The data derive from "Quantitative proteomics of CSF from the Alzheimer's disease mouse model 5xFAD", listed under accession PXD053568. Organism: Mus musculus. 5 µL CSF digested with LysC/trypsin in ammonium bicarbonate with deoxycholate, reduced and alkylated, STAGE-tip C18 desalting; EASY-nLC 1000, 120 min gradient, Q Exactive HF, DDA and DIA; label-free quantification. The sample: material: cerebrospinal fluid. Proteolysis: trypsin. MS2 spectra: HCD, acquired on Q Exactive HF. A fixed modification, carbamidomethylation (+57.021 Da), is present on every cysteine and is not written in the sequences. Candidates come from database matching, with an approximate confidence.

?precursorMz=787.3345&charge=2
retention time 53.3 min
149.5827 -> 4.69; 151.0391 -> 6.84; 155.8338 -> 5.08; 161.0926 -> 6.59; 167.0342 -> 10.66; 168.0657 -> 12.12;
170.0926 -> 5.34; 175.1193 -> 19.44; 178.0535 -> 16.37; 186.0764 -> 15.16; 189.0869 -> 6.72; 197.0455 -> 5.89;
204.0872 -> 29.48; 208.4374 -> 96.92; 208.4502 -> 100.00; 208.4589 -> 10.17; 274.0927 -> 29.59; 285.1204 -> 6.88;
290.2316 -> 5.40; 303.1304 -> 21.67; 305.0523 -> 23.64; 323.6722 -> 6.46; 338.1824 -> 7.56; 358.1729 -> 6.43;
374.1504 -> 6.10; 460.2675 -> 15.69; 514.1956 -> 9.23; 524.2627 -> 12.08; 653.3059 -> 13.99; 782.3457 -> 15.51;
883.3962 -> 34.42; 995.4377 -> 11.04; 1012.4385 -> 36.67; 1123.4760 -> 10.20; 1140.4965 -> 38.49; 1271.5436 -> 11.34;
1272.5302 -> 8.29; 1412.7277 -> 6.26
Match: TSNMQETEEWYR (0.99)
Modifications: none
Formula: C66H96N18O25S
Intensity explained: 36%
Bonds covered: 10 of 11
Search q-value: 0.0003
Protein: Glial fibrillary acidic protein (Gfap, P03995)
Location: 244-255
Order not fixed by the main ion series: T1-S2
Peak identities: 161.0926 is a2+, 175.1193 is y1+, 189.0869 is b2+, 285.1204 is b3-H2O+, 303.1304 is b3+, 338.1824 is y2+, 374.1504 is int. NMQ, 524.2627 is y3+, 653.3059 is y4+, 782.3457 is y5+, 883.3962 is y6+, 1012.4385 is y7+, 1123.4760 is y8-NH3+, 1140.4965 is y8+, 1271.5436 is y9+